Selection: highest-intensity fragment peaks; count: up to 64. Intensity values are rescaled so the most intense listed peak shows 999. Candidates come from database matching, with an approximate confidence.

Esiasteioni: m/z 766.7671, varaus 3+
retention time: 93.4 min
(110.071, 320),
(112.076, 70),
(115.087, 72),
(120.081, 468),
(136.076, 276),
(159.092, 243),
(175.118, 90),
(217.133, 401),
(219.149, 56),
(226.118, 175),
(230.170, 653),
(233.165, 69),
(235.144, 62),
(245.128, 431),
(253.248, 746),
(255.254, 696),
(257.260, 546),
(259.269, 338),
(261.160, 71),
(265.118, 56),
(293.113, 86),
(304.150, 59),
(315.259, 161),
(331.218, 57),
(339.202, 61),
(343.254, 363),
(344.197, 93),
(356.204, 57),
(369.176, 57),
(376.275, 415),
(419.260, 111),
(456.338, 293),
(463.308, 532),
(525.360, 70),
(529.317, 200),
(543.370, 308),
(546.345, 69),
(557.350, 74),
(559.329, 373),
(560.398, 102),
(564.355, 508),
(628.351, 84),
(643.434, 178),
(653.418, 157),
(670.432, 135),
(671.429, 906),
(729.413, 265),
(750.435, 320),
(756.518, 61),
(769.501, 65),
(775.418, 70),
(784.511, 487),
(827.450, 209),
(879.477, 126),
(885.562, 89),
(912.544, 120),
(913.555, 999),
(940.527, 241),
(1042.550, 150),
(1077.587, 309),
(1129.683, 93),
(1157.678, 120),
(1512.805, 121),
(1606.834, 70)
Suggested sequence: (+229.16)-ILSQIEPFVYEWTSK(+229.16) (prob. 0.99)
Modifications: a TMT 6/10/11-plex tag on the N-terminus and a TMT 6/10/11-plex tag on K15 | Chemical formula: C104[13C]8H170N20[15N]2O29 | Precursor error: +3.5 ppm | Backbone bonds with an ion: 13 of 14 | Organism: Pisum sativum | Neutral mass: 2297.279 Da
Matched peaks: 913.56 is b6; 671.43 is b4; 230.17 is intact tag; 463.31 is y2; 564.36 is y3; 784.51 is b5; 120.08 is immonium F; 245.13 is int(PF); 376.28 is y1; 217.13 is int(PF-28); 343.25 is b1; 750.44 is y4; 543.37 is b3; 456.34 is b2; 136.08 is immonium Y; 159.09 is immonium W; 643.43 is a4; 315.26 is a1; 653.42 is b4-18; 1042.55 is y6; 879.48 is y5; 1157.68 is b8; 1129.68 is a8; 344.20 is int(PFV); 885.56 is a6; 293.11 is int(YE); 525.36 is b3-18; 546.35 is y3-18; 756.52 is a5; 265.12 is int(YE-28)

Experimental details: The specimen is from Lathyrus oleraceus subsp. oleraceus. Conditions of this sample: material: seed protein isolate. The digest was prepared with trypsin. Instrument = Q Exactive.